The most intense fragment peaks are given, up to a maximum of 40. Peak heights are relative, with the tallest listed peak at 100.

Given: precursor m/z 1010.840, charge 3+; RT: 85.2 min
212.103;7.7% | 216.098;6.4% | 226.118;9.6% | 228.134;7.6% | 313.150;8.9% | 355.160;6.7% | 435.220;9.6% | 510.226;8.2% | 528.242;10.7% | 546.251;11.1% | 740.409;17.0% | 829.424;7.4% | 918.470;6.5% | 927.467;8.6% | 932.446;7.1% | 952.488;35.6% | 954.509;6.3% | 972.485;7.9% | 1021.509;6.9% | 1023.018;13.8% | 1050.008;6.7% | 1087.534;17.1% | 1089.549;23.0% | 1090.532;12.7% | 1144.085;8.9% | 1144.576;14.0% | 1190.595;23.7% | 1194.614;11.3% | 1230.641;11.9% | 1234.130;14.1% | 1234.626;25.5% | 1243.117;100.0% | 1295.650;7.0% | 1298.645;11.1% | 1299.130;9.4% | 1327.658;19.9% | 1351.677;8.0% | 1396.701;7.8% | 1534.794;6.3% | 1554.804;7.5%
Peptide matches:
- VGSSSQPTLETFQDLLHTHPDAFYLAR (high, 90%)
Calculated mass: 3029.4883 Da
Explained intensity: 68%
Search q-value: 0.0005
From protein: Microspherule protein 1 (Mcrs1, Q99L90)
Residues: 220-246
Neutral mass: 3029.498 Da
Fragment matches:
216.098 → internal-SQ
226.118 → b3-H2O
313.150 → b4-H2O
528.242 → b6-H2O
546.251 → b6
740.409 → y6
952.488 → y8
972.485 → y16^2
1023.018 → y17^2
1087.534 → b11
1089.549 → y9
1144.085 → y19^2
1190.595 → y10
1194.614 → y20^2
1234.130 → y21-H2O^2
1234.626 → y21-NH3^2
1243.117 → y21^2
1298.645 → y22-NH3^2
1327.658 → y11

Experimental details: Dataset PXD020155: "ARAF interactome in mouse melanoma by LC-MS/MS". This one is from Mus musculus. Sample conditions: strain: NRAS-mutated mouse melanoma cells; material: cultured melanoma cells; medium: HAM F-12 with 10% fetal bovine serum; extract: anti-ARAF immunoprecipitation, on-bead tryptic digest. The digest was prepared with trypsin. Instrument: Q Exactive HF-X, HCD.